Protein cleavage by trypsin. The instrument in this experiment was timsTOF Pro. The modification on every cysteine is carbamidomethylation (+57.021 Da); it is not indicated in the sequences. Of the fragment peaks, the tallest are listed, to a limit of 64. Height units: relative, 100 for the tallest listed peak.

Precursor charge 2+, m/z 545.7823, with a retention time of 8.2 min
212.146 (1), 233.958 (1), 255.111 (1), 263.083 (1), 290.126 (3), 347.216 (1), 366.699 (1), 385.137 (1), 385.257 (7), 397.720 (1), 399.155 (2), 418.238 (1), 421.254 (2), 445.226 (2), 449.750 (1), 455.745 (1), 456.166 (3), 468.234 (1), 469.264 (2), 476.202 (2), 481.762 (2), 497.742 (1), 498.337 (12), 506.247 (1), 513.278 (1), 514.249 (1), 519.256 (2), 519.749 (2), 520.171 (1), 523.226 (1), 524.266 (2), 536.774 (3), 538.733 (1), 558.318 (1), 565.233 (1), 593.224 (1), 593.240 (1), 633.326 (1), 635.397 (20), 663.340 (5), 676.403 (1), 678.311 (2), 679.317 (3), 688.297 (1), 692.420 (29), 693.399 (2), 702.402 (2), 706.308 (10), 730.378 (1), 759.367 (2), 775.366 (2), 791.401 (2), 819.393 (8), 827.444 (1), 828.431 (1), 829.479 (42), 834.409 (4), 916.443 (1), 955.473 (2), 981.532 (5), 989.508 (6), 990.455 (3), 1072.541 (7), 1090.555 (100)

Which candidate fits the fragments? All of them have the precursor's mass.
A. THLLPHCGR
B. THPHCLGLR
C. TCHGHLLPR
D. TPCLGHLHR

C = TCHGHLLPR.

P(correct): 0.99
What each peak is:
ion	m/z
y3+	385.257
GHLL internal	421.254
b4+	456.166
y4+	498.337
precursor-H2O++	536.774
a5+	565.233
b5+	593.224
y5+	635.397
a6+	678.311
b6-H2O+	688.297
y6+	692.420
b6+	706.308
a7+	791.401
b7+	819.393
y7+	829.479
b8+	916.443
y8+	989.508
precursor+	1090.555